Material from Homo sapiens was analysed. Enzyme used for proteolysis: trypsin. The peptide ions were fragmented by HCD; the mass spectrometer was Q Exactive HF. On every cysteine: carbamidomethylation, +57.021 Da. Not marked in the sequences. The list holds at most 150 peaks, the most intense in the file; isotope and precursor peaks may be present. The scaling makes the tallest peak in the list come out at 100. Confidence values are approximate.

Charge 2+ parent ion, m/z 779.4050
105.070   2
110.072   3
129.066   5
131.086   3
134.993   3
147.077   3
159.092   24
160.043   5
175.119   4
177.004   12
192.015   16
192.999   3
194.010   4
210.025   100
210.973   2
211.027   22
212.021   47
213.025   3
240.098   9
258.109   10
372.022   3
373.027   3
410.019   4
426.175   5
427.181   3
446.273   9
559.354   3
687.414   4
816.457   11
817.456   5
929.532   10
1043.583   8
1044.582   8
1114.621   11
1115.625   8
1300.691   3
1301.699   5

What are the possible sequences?
EQWANLEQLSAIR
P(correct): 99%

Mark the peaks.
* 159.09 = W immonium
* 175.12 = y1
* 240.10 = b2-H2O
* 258.11 = b2
* 426.18 = b3-H2O
* 427.18 = b3-H2O isotope
* 446.27 = y4
* 559.35 = y5
* 687.41 = y6
* 816.46 = y7
* 817.46 = y7 isotope
* 929.53 = y8
* 1043.58 = y9
* 1044.58 = y9 isotope
* 1114.62 = y10
* 1115.63 = y10 isotope
* 1300.69 = y11

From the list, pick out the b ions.
b2.

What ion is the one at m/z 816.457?
For m/z 816.457, the assignment is y7: the last 7 residues (EQLSAIR), charge 1+.

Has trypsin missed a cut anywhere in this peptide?
It has none.